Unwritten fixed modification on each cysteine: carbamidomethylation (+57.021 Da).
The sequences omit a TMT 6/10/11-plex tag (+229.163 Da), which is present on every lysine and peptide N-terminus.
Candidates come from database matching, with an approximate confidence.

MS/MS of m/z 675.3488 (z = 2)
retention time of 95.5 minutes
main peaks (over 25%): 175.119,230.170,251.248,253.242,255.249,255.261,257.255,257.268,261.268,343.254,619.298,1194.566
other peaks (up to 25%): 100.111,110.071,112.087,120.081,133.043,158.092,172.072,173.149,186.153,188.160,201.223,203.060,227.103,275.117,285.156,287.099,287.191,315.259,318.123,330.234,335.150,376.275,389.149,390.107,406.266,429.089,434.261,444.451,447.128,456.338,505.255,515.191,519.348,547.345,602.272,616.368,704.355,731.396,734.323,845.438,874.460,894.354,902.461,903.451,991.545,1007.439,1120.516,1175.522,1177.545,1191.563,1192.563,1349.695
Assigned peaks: 175.119 = y1, 335.150 = y2, 505.255 = y4, 619.298 = y5, 734.323 = y6, 894.354 = y7, 1007.439 = y8, 343.254 = b1, 456.338 = b2, 616.368 = b3, 731.396 = b4, 845.438 = b5, 902.461 = b6, 158.092 = y1-NH3, 318.123 = y2-NH3, 602.272 = y5-NH3, 315.259 = a1, 874.460 = a6, 285.156 = NGL internal, 287.099 = DNG internal, 389.149 = LCD internal, 390.107 = CDN internal, 447.128 = CDNG internal, 112.087 = imm(R-NH3), 133.043 = imm(C(cam)), 230.170 = whole tag
Possible peptides:
1. LLCDNGLCR (very high)
Share of listed intensity explained: 38%; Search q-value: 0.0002; Observed mass: 1348.683 Da; Residues the ladder does not order: none

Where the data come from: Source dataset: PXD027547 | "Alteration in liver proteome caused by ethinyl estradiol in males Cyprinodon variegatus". The material is from Cyprinodon variegatus. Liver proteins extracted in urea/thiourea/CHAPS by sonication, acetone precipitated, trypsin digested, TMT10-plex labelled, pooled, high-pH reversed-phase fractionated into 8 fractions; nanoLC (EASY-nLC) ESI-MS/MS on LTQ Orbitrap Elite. The sample: run type: fraction series; material: liver; sex: male; TMT mix: 5 ethinyl estradiol 100 ng/L pools and 5 solvent control (DMSO) pools; time: 7 days exposure. For digestion, trypsin was used. Spectra from LTQ Orbitrap Elite.